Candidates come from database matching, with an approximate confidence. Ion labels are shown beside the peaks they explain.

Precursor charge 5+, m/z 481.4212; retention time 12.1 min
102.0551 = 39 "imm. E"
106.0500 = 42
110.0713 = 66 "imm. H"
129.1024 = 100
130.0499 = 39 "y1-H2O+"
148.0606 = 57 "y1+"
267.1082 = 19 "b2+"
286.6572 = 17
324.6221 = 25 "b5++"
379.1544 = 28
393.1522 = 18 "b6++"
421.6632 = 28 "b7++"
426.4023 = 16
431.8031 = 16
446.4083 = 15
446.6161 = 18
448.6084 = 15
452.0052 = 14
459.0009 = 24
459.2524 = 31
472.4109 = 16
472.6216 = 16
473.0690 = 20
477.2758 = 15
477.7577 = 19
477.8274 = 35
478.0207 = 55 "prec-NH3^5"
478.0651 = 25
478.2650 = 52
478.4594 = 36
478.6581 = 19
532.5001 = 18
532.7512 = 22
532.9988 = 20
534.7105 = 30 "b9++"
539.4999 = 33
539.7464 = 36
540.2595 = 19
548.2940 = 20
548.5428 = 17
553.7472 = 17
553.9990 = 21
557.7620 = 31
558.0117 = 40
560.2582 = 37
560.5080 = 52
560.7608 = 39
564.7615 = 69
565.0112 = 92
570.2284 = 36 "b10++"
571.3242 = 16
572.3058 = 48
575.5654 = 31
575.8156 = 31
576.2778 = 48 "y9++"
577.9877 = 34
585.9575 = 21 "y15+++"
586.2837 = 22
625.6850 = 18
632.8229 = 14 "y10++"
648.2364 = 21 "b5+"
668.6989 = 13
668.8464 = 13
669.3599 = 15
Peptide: HEEHDHGPEALHRQHRGMTE
Reliability: 90%
Cleavages seen: 8 of 19
From protein: Zinc transporter ZIP10 (SLC39A10, Q9ULF5)
Species: Homo sapiens
Order taken from the database: H1-E2, E3-D5, P8-E9, H12-T19

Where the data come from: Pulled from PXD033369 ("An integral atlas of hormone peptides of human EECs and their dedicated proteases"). Source organism: Homo sapiens. No enzymatic digestion preceded the measurement of these peptides. Measurements were performed with Orbitrap Exploris 480 as the instrument.